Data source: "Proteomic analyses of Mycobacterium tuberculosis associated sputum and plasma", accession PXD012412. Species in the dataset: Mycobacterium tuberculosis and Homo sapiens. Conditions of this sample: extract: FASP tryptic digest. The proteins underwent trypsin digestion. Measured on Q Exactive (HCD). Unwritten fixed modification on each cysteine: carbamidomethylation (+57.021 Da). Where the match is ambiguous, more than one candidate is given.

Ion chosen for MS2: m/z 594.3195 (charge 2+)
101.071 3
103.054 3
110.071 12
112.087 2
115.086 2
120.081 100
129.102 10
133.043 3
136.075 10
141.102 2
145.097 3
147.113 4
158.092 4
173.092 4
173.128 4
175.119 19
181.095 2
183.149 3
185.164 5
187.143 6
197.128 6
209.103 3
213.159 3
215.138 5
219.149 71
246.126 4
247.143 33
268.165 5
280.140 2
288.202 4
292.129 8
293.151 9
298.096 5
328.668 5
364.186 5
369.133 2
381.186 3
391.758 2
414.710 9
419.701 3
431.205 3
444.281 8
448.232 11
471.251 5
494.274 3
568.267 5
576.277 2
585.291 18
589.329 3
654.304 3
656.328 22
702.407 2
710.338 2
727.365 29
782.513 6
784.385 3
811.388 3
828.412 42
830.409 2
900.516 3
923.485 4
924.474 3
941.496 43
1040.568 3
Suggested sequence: FVLTAAHCLR (0.99)
Modified residues: only the fixed ones
Chemical formula: C53H86N16O13S
Calculated monoisotopic mass: 1186.6281 Da
Share of listed intensity explained: 82%
Specificity: one end was not made by the enzyme
Peak annotations:
imm H: 110.071
imm R-NH3: 112.087
imm F: 120.081
imm C(cam): 133.043
int. TA-CO: 145.097
y(1)-NH3: 158.092
int. TA: 173.092
y(1): 175.119
int. VL-CO: 185.164
int. LT-CO: 187.143
int. LT-H2O: 197.128
int. AH: 209.103
int. VL: 213.159
int. LT: 215.138
a(2): 219.149
b(2): 247.143
int. AAH: 280.140
y(2): 288.202
int. HC: 298.096
y(5)^2: 328.668
y(6)^2: 364.186
int. AHC: 369.133
int. TAAH: 381.186
y(7)^2: 414.710
y(3)-NH3: 431.205
y(3): 448.232
y(8)^2: 471.251
y(4)-NH3: 568.267
y(4): 585.291
y(5): 656.328
y(6)-NH3: 710.338
y(6): 727.365
y(7)-NH3: 811.388
y(7): 828.412
y(8)-H2O: 923.485
y(8)-NH3: 924.474
y(8): 941.496
y(9): 1040.568